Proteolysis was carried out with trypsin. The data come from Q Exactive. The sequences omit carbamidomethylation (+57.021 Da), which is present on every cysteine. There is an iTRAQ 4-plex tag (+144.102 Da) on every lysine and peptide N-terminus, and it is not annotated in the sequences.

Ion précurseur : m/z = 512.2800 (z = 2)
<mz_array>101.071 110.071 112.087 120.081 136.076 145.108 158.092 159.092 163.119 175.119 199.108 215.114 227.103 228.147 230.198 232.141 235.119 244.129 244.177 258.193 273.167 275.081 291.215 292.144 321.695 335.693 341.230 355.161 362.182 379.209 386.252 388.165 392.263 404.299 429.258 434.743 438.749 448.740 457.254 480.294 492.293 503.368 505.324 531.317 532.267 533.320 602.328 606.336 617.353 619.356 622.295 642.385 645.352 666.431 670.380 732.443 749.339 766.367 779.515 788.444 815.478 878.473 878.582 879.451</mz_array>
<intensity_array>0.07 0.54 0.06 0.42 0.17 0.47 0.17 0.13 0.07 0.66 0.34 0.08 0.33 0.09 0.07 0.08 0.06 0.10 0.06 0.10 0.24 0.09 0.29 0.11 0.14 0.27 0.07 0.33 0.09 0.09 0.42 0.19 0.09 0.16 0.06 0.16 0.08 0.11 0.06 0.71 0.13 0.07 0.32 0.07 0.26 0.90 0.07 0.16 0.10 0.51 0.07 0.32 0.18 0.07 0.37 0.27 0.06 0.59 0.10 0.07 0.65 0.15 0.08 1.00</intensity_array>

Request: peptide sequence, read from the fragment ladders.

Precursor record: m/z 512.2800 | charge 2+ | neutral mass 1022.545 Da.

y fragments, read from the C-terminus, starting with one water and one proton (19.018):
y1 175.119: +156.101 = R
y2 232.141: +57.022 = G
y3 379.209: +147.068 = F
y4 492.293: +113.084 = L/I
y5 606.336: +114.043 = N
y6 766.367: +160.031 = C(+57.02)
MH+ exceeds the last y ion by 257.19, corresponding to L/I with the terminal +144.10

We read the b series from the N-terminus, starting from a proton (1.007):
b1 258.193: +257.186 = L/I with the terminal +144.10
b3 532.267: +274.074 = a gap consistent with C(+57.02) + N
b4 645.352: +113.085 = L/I
MH+ minus water minus the last b ion: 360.19 = an unread stretch

Matched to LCNLFGR, 1022.545 Da calc. The masses do not tell L from I, so that choice is not read from the ladders.

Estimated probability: 99%
Fragment ions: y1+ = 175.119, y6+ = 766.367, intact tag = 145.108, immonium F = 120.081, b3+ = 532.267, internal CNL = 388.165, b4+ = 645.352, y1-NH3+ = 158.092, y5+ = 606.336, y4+ = 492.293, b1+ = 258.193, a4+ = 617.353, y3-NH3+ = 362.182, y3+ = 379.209, y2+ = 232.141, y2-NH3+ = 215.114, a1+ = 230.198, immonium R-NH3 = 112.087, y6-NH3+ = 749.339